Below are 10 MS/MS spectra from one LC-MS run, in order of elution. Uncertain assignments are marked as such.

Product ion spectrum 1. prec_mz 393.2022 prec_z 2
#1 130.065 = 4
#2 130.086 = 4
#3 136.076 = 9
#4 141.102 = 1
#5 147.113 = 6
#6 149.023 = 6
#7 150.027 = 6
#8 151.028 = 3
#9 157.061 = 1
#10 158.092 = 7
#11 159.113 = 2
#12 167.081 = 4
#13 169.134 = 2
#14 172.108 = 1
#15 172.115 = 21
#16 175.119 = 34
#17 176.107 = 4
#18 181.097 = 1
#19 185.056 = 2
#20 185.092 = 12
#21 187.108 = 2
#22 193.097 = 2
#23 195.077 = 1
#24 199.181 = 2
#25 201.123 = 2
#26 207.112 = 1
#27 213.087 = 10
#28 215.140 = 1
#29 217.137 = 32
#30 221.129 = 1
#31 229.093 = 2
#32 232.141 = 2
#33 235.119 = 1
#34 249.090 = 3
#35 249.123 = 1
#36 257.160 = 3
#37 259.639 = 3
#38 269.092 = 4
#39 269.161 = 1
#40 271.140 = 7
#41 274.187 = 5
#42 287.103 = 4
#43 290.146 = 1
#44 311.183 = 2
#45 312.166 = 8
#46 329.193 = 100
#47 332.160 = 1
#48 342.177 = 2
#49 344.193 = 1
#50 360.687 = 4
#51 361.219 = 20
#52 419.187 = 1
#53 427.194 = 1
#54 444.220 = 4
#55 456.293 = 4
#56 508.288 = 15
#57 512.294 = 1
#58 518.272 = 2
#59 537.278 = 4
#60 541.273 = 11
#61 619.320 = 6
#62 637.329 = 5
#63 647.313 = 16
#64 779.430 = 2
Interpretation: MLPDPGR
Confidence: 90%
Next best: none
Fragment assignments: {"y1": 175.119, "y2": 232.141, "y3": 329.193, "y4": 444.220, "y5": 541.273, "y5++": 271.140, "y1-NH3": 158.092, "y3-H2O": 311.183, "y3-NH3": 312.166, "y4-NH3": 427.194, "y6-NH3": 637.329, "a2": 217.137, "internal PD-CO": 185.092, "internal PD": 213.087}

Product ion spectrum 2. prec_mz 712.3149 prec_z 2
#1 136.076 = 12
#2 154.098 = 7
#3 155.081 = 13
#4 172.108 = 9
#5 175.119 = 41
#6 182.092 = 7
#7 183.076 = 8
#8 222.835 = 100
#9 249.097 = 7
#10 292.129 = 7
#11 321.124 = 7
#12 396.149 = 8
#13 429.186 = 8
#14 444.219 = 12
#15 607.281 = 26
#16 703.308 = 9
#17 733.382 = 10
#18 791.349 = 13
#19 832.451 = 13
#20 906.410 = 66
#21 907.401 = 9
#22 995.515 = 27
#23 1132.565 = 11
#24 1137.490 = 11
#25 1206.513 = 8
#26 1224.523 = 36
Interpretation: unidentified

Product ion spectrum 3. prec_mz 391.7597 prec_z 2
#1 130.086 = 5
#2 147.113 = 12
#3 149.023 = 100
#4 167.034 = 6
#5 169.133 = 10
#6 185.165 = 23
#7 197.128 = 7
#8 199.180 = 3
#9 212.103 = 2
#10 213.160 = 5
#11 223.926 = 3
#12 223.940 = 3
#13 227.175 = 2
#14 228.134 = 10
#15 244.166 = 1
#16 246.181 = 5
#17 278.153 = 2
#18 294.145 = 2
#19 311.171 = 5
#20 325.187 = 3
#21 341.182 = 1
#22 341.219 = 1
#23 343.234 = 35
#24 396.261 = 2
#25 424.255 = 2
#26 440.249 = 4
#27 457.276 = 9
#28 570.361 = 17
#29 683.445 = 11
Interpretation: VLLNPVK
Confidence: 99%
Next best: none
Fragment assignments: {"y1": 147.113, "y2": 246.181, "y3": 343.234, "y4": 457.276, "y5": 570.361, "y6": 683.445, "b2": 213.160, "y1-NH3": 130.086, "y4-NH3": 440.249, "a2": 185.165, "internal PV-CO": 169.133, "internal PV": 197.128, "internal LL-CO": 199.180, "internal NP": 212.103, "internal LL": 227.175, "internal LN": 228.134, "internal NPV": 311.171, "internal LNP": 325.187, "internal LLN": 341.219, "internal LNPV": 424.255}

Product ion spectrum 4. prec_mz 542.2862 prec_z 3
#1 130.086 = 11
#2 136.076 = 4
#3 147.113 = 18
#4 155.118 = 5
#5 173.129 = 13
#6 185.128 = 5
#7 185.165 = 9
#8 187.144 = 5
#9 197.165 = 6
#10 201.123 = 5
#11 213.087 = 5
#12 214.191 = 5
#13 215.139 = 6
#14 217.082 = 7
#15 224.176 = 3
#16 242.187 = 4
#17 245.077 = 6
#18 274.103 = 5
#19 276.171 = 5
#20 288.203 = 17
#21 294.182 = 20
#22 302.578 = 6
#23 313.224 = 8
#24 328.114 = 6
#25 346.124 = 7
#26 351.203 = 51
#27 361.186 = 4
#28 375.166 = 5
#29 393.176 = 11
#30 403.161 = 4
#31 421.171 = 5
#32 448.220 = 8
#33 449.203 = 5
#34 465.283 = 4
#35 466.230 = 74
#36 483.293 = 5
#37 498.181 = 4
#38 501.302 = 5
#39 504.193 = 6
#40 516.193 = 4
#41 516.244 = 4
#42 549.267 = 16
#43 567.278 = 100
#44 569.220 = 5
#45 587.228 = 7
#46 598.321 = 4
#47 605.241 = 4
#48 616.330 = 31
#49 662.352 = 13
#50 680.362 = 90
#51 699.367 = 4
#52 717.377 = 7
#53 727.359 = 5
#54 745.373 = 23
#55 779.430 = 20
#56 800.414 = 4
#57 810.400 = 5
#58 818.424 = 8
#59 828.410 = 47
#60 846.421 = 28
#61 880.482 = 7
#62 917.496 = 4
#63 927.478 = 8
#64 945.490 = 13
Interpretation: unknown

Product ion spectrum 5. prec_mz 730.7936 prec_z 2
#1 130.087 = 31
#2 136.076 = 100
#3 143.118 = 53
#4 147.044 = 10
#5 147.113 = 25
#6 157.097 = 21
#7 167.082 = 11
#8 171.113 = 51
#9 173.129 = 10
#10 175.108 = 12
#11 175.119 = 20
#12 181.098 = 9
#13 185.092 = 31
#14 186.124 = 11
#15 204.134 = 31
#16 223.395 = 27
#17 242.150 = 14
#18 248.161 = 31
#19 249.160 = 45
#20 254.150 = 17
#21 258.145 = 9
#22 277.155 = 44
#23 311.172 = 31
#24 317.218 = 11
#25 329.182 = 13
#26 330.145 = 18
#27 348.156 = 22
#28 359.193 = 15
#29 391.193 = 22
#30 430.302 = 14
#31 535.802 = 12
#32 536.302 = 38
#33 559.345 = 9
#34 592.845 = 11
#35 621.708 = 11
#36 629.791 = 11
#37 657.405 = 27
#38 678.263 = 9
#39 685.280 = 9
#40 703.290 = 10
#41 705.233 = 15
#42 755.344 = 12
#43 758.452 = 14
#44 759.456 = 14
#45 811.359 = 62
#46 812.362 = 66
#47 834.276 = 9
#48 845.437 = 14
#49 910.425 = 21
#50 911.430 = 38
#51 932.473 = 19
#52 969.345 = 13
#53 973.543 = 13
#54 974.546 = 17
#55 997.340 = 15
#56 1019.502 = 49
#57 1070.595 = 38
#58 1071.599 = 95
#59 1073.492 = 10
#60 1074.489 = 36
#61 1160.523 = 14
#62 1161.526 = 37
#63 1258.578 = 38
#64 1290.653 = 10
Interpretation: unassigned

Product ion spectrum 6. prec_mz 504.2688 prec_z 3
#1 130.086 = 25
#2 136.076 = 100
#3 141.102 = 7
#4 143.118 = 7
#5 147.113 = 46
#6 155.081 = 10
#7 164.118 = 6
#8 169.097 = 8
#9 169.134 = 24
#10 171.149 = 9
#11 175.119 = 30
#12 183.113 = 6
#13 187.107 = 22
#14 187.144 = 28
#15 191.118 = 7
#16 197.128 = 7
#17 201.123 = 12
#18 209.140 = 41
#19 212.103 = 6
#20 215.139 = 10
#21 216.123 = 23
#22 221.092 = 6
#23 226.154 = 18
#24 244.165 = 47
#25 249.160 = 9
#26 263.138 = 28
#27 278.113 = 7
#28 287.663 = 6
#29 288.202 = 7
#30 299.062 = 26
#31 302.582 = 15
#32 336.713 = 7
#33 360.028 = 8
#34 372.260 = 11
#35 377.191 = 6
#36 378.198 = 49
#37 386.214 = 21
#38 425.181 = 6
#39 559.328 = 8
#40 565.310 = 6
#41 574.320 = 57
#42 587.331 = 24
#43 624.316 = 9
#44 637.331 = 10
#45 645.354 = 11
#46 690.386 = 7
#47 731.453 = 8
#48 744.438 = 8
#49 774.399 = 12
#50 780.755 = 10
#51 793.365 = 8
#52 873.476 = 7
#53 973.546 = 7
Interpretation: AKGGYFLEAPVSGSK
Confidence: 90%
Next best: none
Fragment assignments: {"y1": 147.113, "y4": 378.198, "y6": 574.320, "y6++": 287.663, "y7": 645.354, "y8": 774.399, "b6": 624.316, "y1-NH3": 130.086, "b2-NH3": 183.113, "internal GGY": 278.113, "internal GGYF": 425.181, "Y immonium": 136.076}

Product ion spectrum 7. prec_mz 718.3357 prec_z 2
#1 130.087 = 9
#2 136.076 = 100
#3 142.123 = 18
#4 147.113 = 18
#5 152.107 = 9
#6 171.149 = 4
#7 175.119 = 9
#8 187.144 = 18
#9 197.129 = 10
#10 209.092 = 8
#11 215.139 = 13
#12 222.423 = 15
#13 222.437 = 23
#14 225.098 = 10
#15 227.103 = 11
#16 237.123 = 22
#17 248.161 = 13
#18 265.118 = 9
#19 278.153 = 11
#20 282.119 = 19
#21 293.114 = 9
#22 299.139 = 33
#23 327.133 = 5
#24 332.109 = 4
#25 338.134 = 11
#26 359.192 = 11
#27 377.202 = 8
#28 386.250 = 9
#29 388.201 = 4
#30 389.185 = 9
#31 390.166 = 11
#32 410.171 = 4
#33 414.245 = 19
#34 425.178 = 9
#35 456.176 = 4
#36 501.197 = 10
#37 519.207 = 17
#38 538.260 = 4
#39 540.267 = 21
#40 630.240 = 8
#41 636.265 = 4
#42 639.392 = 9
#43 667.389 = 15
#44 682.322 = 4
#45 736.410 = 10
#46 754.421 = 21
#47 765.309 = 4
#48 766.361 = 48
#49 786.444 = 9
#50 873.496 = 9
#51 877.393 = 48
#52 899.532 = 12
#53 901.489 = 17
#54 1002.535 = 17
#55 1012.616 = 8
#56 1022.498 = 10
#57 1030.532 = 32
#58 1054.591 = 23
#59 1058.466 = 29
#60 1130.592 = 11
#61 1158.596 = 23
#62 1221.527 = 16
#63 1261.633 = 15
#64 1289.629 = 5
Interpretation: not identified
Part of the spectrum fits: RGSIPGVSFEQMK, 2+, precursor 718.37. Ions: y1 147.113, y2 278.153, b4 414.245, b7 667.389, y5 682.322, b8 754.421, b9 901.489, y9 1022.498, b10 1030.532, b11 1158.596, b12 1289.629

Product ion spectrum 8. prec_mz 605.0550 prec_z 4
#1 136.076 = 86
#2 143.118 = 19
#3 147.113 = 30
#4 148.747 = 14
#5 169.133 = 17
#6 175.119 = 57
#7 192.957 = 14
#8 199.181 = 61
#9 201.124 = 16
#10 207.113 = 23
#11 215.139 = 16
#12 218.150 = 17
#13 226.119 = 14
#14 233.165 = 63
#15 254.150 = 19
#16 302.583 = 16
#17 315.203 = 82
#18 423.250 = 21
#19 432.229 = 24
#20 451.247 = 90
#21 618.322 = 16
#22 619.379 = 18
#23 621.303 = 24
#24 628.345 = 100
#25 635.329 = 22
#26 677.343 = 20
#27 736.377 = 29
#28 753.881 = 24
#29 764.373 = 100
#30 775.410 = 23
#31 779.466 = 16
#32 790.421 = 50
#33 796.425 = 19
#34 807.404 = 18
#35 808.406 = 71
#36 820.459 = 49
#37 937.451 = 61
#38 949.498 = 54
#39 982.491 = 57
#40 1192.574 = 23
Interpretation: RFFPSEFGNDVDRVHAVEPAK
Confidence: 90%
Next best: none
Fragment assignments: {"y1": 147.113, "y2": 218.150, "y3": 315.203, "y14++": 753.881, "b3": 451.247, "b5": 635.329, "b6": 764.373, "y2-NH3": 201.124, "a3": 423.250, "a6": 736.377}

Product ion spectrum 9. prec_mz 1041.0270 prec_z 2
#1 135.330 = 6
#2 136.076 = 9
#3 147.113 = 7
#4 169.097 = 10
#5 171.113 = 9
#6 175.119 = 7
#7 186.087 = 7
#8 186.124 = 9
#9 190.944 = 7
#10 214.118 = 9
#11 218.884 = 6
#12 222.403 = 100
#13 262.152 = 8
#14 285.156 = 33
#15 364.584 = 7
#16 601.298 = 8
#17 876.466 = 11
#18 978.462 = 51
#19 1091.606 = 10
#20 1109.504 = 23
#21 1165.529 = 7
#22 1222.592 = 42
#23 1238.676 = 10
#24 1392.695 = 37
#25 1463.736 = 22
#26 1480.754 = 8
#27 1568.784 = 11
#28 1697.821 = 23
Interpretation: VLQNYAGILMPNTEQSFR
Confidence: 90%
Next best: none
Fragment assignments: {"y1": 175.119, "y8": 978.462, "y9": 1109.504, "y10": 1222.592, "y12": 1392.695, "y13": 1463.736, "b5-NH3": 601.298, "Y immonium": 136.076}

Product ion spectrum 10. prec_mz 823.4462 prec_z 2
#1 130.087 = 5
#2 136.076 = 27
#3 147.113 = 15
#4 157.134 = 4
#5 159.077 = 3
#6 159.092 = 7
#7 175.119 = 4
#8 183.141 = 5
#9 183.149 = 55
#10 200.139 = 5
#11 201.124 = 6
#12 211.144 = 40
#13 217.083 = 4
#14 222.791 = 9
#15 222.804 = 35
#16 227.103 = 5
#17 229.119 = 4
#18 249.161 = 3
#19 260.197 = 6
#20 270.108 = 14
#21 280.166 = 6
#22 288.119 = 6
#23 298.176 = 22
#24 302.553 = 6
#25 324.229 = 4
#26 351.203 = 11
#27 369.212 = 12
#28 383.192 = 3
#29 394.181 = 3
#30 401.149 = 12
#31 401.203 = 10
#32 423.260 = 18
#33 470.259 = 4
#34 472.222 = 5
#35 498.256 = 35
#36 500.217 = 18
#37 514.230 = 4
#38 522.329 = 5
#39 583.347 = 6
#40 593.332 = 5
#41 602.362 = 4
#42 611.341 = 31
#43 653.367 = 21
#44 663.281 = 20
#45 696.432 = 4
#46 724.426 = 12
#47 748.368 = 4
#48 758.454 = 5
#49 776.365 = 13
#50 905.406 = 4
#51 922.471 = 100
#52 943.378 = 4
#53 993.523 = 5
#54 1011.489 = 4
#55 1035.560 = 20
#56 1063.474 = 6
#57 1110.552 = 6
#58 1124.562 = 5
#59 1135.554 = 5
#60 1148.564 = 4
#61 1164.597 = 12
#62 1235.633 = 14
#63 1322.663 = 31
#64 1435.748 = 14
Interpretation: no peptide assigned

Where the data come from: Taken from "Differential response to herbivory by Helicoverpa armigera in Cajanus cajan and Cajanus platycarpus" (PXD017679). The analysed material came from Cajanus cajan. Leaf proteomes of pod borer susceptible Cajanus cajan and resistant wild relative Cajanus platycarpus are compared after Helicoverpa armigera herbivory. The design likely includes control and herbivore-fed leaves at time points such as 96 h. Leaf protein extraction, FASP digestion with trypsin, C18 stage-tip cleanup, LC-MS/MS on Q Exactive HF. Experimental condition: material: leaf. Digest: trypsin. Spectrometer: Q Exactive HF.